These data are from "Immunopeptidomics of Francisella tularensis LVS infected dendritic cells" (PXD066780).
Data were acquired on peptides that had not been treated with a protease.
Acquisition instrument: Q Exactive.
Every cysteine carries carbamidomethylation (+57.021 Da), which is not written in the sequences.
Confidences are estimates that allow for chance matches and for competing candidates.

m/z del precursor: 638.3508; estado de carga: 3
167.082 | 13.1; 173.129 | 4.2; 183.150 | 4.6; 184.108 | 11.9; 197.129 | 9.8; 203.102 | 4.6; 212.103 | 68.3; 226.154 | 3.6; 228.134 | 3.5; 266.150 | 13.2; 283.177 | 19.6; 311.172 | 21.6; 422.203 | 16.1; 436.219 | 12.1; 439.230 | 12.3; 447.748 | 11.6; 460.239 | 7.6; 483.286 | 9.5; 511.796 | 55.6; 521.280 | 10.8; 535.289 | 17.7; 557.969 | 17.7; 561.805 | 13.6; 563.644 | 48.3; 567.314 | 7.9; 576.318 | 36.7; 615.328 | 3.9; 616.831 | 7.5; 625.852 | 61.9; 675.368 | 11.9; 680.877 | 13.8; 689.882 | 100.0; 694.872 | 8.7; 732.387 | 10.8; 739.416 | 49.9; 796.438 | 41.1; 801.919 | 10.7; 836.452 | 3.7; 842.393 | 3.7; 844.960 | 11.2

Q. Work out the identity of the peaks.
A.
ion	m/z
internal PN-CO	184.108
a2	197.129
internal PN	212.103
internal VQ	228.134
internal PNV	311.172
b4	436.219
internal PNVQ	439.230
y8 2+	483.286
y9 2+	511.796
b5	535.289
y15 3+	563.644
y10-H2O 2+	567.314
y10 2+	576.318
y11 2+	625.852
y12-H2O 2+	680.877
y12 2+	689.882
y13 2+	739.416
y14 2+	796.438
y15-NH3 2+	836.452
y15 2+	844.960

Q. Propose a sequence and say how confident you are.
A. {"(pyro)-QLPNVQVEGPTPNRPRK": "99%"}